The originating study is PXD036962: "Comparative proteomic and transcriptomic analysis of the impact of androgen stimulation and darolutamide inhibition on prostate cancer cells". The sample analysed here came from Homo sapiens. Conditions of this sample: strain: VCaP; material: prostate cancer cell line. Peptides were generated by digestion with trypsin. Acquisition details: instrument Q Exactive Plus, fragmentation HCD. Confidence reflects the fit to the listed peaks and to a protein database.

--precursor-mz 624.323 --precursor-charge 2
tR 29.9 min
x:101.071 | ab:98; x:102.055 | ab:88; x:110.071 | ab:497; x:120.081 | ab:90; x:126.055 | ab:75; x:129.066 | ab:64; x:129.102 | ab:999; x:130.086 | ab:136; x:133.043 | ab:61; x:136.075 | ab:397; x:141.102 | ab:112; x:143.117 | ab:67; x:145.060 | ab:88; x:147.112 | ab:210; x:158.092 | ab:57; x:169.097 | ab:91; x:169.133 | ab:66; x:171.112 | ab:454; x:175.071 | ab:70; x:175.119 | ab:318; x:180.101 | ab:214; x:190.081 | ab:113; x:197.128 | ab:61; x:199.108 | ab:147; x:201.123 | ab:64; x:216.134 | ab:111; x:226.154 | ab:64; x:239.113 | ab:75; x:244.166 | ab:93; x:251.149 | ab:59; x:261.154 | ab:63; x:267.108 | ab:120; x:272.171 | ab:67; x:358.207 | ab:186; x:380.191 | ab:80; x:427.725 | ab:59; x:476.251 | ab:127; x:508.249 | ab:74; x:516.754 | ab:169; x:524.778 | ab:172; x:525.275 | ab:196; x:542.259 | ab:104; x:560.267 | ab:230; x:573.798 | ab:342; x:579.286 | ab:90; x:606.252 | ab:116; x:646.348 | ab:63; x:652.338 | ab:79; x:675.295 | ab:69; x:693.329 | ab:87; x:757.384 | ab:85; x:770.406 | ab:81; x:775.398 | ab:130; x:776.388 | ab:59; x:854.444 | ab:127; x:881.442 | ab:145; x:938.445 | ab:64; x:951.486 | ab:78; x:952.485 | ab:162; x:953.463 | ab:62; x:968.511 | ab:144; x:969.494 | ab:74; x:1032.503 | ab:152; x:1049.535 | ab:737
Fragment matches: {"175.119": "y1", "652.338": "y5", "881.442": "y7", "952.485": "y8", "1049.535": "y9", "525.275": "y9(2+)", "573.798": "y10(2+)", "199.108": "b2", "158.092": "y1-NH3", "1032.503": "y9-NH3", "516.754": "y9-NH3(2+)", "171.112": "a2", "101.071": "Q immonium", "120.081": "F immonium"}
Peptide: TPPATQTQTFR
Posterior probability: 0.99
Next best: -
Modifications: none; Calculated monoisotopic mass: 1246.6306 Da; Cleavages seen: 6 of 10; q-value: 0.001; From protein: Zinc finger protein 618 (ZNF618, Q5T7W0); Protein positions: 338-348; Organism: Homo sapiens; Order not shown by the fragments: T5-Q6, T7-F10